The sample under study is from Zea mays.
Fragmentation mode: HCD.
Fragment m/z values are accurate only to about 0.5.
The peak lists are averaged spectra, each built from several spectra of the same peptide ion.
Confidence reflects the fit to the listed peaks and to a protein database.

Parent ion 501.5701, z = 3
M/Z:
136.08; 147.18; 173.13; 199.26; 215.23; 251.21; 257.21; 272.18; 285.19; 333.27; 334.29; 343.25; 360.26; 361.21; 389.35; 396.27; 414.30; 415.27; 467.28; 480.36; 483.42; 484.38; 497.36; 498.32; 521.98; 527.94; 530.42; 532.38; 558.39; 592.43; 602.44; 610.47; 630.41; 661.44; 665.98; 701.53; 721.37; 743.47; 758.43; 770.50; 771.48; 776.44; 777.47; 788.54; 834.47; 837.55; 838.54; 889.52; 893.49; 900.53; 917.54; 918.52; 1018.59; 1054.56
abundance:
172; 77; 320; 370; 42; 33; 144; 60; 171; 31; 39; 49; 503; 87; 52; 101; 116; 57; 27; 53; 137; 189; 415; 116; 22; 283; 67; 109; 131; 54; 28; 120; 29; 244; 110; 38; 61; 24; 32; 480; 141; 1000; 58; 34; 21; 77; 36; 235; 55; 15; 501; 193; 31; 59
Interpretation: TAFEHFC(cam)IHAGGR (secure)
Modifications: carbamidomethylation on C7 | Explained intensity: 49% | Residues whose order the peaks leave open: F3-E4, A10-R13
Fragment assignments: b2+ 173.13, y2-NH3+ 215.23, y3-NH3+ 272.18, y4-NH3+ 343.25, y4+ 360.26, y4+ M+1 361.21, y5-NH3+ 480.36, y5+ 497.36, y5+ M+1 498.32, y9++ 527.94, a5+ 558.39, y6+ 610.47, y11++ 665.98, y12++ 701.53, y7+ 770.50, y7+ M+1 771.48, b7+ 893.49, y8-NH3+ 900.53, y8+ 917.54, y8+ M+1 918.52, y9+ 1054.56